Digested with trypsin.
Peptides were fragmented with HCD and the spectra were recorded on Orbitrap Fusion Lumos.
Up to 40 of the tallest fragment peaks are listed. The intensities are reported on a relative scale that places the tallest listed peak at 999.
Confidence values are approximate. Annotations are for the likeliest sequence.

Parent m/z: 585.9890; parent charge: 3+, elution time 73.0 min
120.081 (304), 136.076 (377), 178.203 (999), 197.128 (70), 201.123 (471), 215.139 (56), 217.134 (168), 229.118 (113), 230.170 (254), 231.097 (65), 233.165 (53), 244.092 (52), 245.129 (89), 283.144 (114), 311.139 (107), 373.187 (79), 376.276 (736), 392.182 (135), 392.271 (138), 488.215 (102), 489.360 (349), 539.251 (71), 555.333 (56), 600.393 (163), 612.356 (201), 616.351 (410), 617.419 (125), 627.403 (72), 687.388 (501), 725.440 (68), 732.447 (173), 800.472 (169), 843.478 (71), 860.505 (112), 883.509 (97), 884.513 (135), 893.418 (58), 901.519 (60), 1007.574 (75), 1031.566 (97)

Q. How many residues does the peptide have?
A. It has 12 residues.

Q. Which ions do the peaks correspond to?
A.
376.28: y1 +K(+229.16)
489.36: y2 +L
617.42: y3 +Q
732.45: y4 +D
860.51: y5 +Q
1007.57: y6 +F
229.12: b2 +DI
392.18: b3 +Y
539.25: b4 +F
600.39: y3-NH3
843.48: y5-NH3
201.12: a2
217.13: PF-CO internal
244.09: QD internal
245.13: PF internal
283.14: YF-CO internal
311.14: YF internal
373.19: PFQ internal
488.22: PFQD internal
120.08: immonium F
136.08: immonium Y
230.17: cleaved tag

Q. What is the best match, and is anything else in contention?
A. DIYFLPFQDQLK(+229.16)
Certainty: firm
Not ruled out: -

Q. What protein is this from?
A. von Willebrand factor A domain-containing protein 8 (Vwa8, Q8CC88), residues 264 to 275.